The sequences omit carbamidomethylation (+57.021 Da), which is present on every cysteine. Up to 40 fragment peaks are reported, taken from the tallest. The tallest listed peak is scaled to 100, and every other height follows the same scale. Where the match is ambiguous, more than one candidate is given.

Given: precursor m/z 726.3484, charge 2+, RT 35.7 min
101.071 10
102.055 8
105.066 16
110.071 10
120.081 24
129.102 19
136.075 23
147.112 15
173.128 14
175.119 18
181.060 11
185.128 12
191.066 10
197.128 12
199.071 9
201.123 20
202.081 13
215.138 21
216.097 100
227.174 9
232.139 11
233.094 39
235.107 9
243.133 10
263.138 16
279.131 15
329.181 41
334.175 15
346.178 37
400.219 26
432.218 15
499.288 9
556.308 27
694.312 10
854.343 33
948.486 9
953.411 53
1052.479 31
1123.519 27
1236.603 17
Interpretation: SQLAVVCFDAEGR - 99%
Chemical formula: C61H98N18O21S; Monoisotopic mass: 1450.6875 Da; Precursor mass error: -3.6 ppm; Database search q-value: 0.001; Order taken from the database: S1-Q2, F8-D9, A10-E11
Fragment ions: b2 = 216.097, y8 = 953.411, b3 = 329.181, y7 = 854.343, y9 = 1052.479, y10 = 1123.519, b4 = 400.219, immonium F = 120.081, y1 = 175.119, y11 = 1236.603, y4 = 432.218, internal-LA = 185.128, y2 = 232.139, y6 = 694.312, immonium Q = 101.071, b5 = 499.288, b2-NH3 = 199.071, immonium E = 102.055

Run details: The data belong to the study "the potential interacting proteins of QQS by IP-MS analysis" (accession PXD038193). Organism of origin: Arabidopsis thaliana. The sample: material: anthers; time: flower stage 12-15; genotype: QQS overexpression (35S:QQS-Flag); extract: anti-FLAG immunoprecipitation. Proteolytic enzyme: trypsin. These are HCD spectra acquired on LTQ.